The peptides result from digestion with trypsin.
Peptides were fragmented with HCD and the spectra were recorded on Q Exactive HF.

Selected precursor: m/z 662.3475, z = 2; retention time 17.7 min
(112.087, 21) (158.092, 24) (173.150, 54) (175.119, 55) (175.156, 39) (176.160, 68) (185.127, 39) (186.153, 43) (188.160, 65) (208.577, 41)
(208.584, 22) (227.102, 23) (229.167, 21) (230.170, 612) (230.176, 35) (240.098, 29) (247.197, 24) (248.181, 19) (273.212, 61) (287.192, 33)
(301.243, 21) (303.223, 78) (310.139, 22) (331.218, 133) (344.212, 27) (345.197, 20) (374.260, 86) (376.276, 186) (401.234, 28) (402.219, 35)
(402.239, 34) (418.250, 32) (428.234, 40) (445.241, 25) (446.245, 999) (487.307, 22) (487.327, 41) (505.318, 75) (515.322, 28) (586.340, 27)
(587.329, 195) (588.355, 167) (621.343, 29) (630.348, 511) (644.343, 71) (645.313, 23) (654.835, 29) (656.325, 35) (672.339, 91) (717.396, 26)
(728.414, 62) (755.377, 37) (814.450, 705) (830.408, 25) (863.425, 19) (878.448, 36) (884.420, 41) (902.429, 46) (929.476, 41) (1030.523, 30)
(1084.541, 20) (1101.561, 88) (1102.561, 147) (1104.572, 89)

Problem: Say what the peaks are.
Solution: [(230.170, "tag ion"), (303.223, "a_1"), (331.218, "b_1"), (376.276, "y_1"), (418.250, "a_2"), (428.234, "b_2-H2O"), (446.245, "b_2"), (487.307, "y_2-H2O"), (505.318, "y_2"), (588.355, "y_3-CH4SO"), (630.348, "precursor-CH4SO 2+"), (644.343, "a_4"), (672.339, "b_4"), (717.396, "y_4-CH4SO"), (755.377, "b_5-CH4SO"), (814.450, "y_5-CH4SO"), (878.448, "y_5"), (884.420, "b_6-CH4SO"), (929.476, "y_6-CH4SO")]

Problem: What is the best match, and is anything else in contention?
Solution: [TMT6plex]-TDPEM[Oxidation]EK[TMT6plex]
Chance of being right: 99%
Other possibilities: none

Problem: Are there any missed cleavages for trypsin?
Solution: No site was missed.